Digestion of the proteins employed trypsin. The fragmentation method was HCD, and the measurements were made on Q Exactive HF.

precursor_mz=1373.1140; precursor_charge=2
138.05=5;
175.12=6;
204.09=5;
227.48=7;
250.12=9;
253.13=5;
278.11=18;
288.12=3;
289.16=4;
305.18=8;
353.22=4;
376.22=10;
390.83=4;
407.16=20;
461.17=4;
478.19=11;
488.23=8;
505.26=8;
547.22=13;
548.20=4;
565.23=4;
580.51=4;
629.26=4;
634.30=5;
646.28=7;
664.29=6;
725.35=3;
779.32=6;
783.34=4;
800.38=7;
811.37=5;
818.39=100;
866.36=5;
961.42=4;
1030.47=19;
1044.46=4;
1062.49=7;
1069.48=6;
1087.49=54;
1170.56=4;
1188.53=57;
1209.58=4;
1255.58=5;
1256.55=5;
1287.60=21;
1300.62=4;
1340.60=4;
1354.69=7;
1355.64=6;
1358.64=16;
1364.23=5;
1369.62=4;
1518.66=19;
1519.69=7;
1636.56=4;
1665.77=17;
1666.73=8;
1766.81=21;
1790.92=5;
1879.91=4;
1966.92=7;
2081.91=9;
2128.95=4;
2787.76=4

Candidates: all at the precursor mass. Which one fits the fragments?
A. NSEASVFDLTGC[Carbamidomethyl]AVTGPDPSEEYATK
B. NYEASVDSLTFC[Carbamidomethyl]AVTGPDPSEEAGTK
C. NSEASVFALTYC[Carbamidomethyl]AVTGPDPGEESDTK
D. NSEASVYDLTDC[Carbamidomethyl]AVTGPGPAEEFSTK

Option B.

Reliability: 0.99
Marked peaks:
305.18  y3
376.22  y4
505.26  y5
634.30  y6
818.39  y8
1030.47  y10
1087.49  y11
1188.53  y12
1287.60  y13
1358.64  y14
1518.66  y15
1665.77  y16
1766.81  y17
1879.91  y18
1966.92  y19
2081.91  y20
278.11  b2
407.16  b3
478.19  b4
565.23  b5
664.29  b6
779.32  b7
866.36  b8
488.23  y5-NH3
800.38  y8-H2O
1069.48  y11-H2O
461.17  b4-NH3
547.22  b5-H2O
548.20  b5-NH3
646.28  b6-H2O
961.42  b9-H2O
1062.49  b10-H2O
250.12  a2
288.12  EAS internal